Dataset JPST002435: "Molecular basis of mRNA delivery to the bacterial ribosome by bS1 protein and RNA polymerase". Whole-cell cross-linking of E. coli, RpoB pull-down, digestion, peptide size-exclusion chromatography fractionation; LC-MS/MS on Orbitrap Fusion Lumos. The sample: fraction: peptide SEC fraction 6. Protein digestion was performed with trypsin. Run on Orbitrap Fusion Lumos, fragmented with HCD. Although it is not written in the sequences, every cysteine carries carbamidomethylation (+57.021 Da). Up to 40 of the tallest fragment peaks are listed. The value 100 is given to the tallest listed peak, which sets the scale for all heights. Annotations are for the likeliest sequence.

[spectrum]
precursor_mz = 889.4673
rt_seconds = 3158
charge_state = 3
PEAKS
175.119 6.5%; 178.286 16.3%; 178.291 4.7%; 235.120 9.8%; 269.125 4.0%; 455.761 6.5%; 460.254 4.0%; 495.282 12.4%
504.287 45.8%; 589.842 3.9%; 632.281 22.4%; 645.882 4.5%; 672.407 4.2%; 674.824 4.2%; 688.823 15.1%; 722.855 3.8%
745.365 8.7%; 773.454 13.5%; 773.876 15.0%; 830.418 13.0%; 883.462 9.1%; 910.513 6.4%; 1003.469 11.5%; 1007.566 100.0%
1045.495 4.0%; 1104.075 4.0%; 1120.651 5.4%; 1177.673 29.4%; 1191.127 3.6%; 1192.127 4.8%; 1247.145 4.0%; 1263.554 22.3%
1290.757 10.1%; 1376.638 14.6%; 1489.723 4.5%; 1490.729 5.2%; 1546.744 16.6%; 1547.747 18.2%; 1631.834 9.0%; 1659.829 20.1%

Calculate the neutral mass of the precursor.
From (m/z − 1.00728) × 3 we get 2665.380 Da.

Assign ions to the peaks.
m/z 175.119: y1+
m/z 460.254: y4+
m/z 672.407: y6+
m/z 773.454: y7+
m/z 910.513: y8+
m/z 455.761: y8++
m/z 1007.566: y9+
m/z 504.287: y9++
m/z 1120.651: y10+
m/z 1177.673: y11+
m/z 1290.757: y12+
m/z 645.882: y12++
m/z 1191.127: y22++
m/z 1003.469: b9+
m/z 1263.554: b11+
m/z 632.281: b11++
m/z 1376.638: b12+
m/z 688.823: b12++
m/z 1489.723: b13+
m/z 745.365: b13++
m/z 1546.744: b14+
m/z 773.876: b14++
m/z 1659.829: b15+
m/z 830.418: b15++
m/z 1104.075: b20++
m/z 495.282: y9-H2O++
m/z 269.125: b2-NH3+
m/z 1631.834: a15+
m/z 883.462: precursor-H2O+++
m/z 235.120: PH internal
m/z 1490.729: b13+ isotope
m/z 1547.747: b14+ isotope

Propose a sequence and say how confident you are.
ERPGVMFADMELIGIPHTIVLGDR
Chance of being right: 99%